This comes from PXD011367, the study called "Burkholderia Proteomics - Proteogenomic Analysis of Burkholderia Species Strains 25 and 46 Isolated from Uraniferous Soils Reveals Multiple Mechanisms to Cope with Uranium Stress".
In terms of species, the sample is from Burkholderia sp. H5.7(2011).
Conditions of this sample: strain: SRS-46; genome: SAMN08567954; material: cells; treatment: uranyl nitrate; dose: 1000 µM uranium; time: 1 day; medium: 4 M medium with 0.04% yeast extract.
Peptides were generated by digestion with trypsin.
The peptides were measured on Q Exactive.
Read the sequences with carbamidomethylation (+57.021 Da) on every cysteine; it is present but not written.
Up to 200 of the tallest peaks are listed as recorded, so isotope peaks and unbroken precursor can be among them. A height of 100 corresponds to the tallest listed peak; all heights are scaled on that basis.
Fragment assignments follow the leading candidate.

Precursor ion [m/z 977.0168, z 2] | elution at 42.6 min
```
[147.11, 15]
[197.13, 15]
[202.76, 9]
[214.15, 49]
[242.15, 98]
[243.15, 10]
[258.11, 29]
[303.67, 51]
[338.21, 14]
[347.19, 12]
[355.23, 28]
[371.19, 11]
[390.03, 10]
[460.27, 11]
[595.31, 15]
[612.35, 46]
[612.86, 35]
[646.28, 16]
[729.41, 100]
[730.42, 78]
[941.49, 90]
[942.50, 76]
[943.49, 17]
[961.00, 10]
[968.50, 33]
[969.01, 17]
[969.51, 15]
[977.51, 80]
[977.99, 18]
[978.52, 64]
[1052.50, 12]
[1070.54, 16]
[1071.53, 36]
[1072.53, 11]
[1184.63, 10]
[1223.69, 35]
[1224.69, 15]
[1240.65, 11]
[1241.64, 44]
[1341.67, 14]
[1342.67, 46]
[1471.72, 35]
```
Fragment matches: 729.41 (y7); 242.15 (b2); 941.49 (y9); 730.42 (y7 isotope); 942.50 (y9 isotope); 214.15 (a2); 968.50 (precursor-NH3 2+); 258.11 (QE internal); 355.23 (b3); 1070.54 (y10); 147.11 (y1); 595.31 (b5-NH3); 338.21 (b3-NH3); 347.19 (y3); 460.27 (y4); 371.19 (LQE internal); 1240.65 (y12); 243.15 (b2 isotope)
Ranking:
1. QILQETGLEPDPATLAEK, 99%
Elemental formula: C85H141N21O31 | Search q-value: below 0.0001